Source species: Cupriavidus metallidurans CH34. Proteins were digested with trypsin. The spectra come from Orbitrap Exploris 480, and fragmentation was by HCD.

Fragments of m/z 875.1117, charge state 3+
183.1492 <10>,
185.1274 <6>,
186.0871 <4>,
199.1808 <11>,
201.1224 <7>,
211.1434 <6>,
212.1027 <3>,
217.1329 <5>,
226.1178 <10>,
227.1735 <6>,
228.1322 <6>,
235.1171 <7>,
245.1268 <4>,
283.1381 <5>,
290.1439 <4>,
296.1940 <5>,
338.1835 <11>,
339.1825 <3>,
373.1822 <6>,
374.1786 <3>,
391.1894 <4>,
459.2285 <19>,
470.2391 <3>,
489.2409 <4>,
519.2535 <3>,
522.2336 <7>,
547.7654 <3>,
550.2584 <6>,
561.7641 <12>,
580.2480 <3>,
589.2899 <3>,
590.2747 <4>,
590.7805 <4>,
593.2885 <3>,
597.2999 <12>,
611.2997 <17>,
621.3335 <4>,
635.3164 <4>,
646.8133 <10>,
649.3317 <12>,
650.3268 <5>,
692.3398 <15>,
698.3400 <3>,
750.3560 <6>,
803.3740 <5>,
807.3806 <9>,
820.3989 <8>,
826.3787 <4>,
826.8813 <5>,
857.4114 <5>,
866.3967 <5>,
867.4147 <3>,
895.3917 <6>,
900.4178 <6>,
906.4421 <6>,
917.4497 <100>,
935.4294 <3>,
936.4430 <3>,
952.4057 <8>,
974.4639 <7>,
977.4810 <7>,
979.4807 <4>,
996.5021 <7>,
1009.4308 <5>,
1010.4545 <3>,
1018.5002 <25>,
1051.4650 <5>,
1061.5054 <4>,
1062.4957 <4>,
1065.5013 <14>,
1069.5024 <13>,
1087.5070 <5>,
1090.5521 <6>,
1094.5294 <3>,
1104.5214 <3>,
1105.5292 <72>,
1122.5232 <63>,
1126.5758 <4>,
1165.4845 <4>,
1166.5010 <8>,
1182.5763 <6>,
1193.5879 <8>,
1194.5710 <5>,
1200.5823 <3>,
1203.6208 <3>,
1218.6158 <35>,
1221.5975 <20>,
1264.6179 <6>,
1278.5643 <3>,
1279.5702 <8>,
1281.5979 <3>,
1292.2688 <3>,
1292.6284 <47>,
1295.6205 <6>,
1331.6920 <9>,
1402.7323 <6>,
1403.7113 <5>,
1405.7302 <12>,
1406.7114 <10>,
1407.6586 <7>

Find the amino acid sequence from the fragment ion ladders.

The precursor sits at m/z 875.1117 with charge 3+, so the neutral mass is 2622.313 Da.

y ions: C-terminus first, starting mass water plus a proton (19.018):
y2 290.1439: +271.1261 = a mass that would fit D + R
y3 391.1894: +101.0455 = T
y4 522.2336: +131.0442 = M
y5 635.3164: +113.0828 = L/I
y6 692.3398: +57.0234 = G
y7 820.3989: +128.0591 = Q
y8 917.4497: +97.0508 = P
y9 1018.5002: +101.0505 = T
y10 1105.5292: +87.0290 = S
y11 1218.6158: +113.0866 = L/I
y12 1331.6920: +113.0762 = L/I
y13 1402.7323: +71.0403 = A
Going from the last y ion to the whole peptide (MH+): 1220.59 = a gap, not read here

b ladder from the N-terminus, baseline proton = 1.007:
b(n) 550.2584: +549.2511 = a gap, not read here
b(n) 649.3317: +99.0733 = V
b(n) 895.3917: +246.0600 = a mass that would fit D + M
b(n) 952.4057: +57.0140 = G
b(n) 1065.5013: +113.0956 = L/I
b(n) 1122.5232: +57.0219 = G
b(n) 1221.5975: +99.0743 = V
b(n) 1292.6284: +71.0309 = A
b(n) 1405.7302: +113.1018 = L/I

So far the sequence reads <549.2511>V<246.0600>GLGVALLSTPQGLMT<271.1261>, with masses in place of the unread parts. Each L may be isoleucine.

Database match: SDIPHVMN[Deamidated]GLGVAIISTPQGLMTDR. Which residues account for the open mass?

549.2511 Da is SDIPH, whose residues add up to 549.255.
246.0600 Da is MN[Deamidated], whose residues add up to 246.067.
271.1261 Da is DR, whose residues add up to 271.128.
Calculated mass 2622.315 Da; observed 2622.313 Da.

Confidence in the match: 0.95
Peak labels: internal IP-CO 183.1492; internal AI 185.1274; internal QG 186.0871; internal II-CO 199.1808; internal IS 201.1224; internal IP 211.1434; internal PQ 226.1178; internal II 227.1735; internal GLG 228.1322; internal PH 235.1171; internal PQG 283.1381; y2 290.1439; y3-H2O 373.1822; y3 391.1894; y8(2+) 459.2285; y4 522.2336; b5 550.2584; b11(2+) 561.7641; b12(2+) 611.2997; a6 621.3335; y5 635.3164; b13(2+) 646.8133; b6 649.3317; y6 692.3398; y7-NH3 803.3740; y7 820.3989; b8 895.3917; y8-NH3 900.4178; y8 917.4497; b9 952.4057; y19-NH3(2+) 979.4807; y9 1018.5002; b10 1065.5013; y10-H2O 1087.5070; a11 1094.5294; b11-H2O 1104.5214; y10 1105.5292; b11 1122.5232; y11 1218.6158; b12 1221.5975; b13 1292.6284; y12 1331.6920; y13 1402.7323; b14 1405.7302